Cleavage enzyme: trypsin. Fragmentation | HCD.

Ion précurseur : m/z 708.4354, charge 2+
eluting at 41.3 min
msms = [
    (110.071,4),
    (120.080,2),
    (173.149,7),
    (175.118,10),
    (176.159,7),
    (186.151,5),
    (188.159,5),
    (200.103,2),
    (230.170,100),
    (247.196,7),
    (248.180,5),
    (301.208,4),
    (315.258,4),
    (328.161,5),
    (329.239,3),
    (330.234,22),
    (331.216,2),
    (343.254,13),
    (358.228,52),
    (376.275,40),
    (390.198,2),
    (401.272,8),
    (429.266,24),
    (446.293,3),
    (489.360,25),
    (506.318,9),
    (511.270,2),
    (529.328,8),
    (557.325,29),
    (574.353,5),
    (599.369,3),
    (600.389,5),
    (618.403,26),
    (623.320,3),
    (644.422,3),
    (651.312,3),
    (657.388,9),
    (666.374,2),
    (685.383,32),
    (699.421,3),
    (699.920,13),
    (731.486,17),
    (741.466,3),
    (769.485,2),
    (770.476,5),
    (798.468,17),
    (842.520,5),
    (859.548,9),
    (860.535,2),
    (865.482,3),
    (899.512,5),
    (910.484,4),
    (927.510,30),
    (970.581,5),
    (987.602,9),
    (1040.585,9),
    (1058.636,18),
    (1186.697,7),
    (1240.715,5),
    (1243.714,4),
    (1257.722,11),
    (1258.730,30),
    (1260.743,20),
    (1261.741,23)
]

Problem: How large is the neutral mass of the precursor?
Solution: 1414.856 Da; that is (m/z − 1.00728) times 2.

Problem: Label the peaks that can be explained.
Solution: 376.28 y1, 489.36 y2, 618.40 y3, 731.49 y4, 859.55 y5, 987.60 y6, 1058.64 y7, 358.23 b1, 429.27 b2, 557.33 b3, 685.38 b4, 798.47 b5, 927.51 b6, 1040.59 b7, 600.39 y3-H2O, 842.52 y5-NH3, 970.58 y6-NH3, 910.48 b6-NH3, 330.23 a1, 401.27 a2, 529.33 a3, 657.39 a4, 770.48 a5, 899.51 a6, 699.92 p-NH3^2, 200.10 internal-AQ, 328.16 internal-AQQ, 230.17 cleaved tag

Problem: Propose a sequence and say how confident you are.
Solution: [TMT6plex]-QAQQIELK[TMT6plex]
Match confidence: high, 99%
Not ruled out: none close